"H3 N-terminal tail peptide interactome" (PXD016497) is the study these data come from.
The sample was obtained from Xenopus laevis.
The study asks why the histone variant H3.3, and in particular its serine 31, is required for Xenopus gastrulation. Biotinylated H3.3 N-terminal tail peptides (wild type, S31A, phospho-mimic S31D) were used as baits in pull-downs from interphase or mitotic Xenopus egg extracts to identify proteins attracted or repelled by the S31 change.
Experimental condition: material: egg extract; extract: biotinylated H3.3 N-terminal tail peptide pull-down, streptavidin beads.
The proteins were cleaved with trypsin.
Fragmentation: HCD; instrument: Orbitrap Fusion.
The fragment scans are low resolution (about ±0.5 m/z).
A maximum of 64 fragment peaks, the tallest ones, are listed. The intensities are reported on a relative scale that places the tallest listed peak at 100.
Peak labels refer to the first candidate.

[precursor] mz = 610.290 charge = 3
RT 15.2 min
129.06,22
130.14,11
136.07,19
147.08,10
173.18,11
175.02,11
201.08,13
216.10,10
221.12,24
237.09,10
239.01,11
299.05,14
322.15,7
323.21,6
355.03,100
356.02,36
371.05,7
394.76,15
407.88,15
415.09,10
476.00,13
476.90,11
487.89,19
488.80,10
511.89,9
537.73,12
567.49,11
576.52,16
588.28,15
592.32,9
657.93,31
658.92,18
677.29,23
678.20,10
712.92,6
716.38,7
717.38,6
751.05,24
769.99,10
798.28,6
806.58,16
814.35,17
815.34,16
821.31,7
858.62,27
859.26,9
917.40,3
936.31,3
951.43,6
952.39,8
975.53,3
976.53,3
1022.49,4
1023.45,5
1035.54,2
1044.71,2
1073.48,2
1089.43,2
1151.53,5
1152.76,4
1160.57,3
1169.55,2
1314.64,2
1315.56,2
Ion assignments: {"175.02": "y(1) +R", "322.15": "y(2) +M(ox)", "677.29": "y(6)", "814.35": "y(7) +H", "407.88": "y(7)^2", "951.43": "y(8) +H", "476.00": "y(8)^2", "1022.49": "y(9) +A", "511.89": "y(9)^2", "1151.53": "y(10) +E", "576.52": "y(10)^2", "1314.64": "y(11) +Y", "657.93": "y(11)^2", "751.05": "y(12)^2 +W", "858.62": "y(14)^2 +SQ", "201.08": "b(2) +LS", "588.28": "y(5)-H2O", "173.18": "a(2)", "136.07": "Y immonium", "1315.56": "y(11) iso1"}
Sequence: LSQWYEAHHAGLNM(ox)R
Confidence: more likely than not
Close rivals: LSQWYEAHHGSLNMR, less likely
Measured neutral mass: 1827.848 Da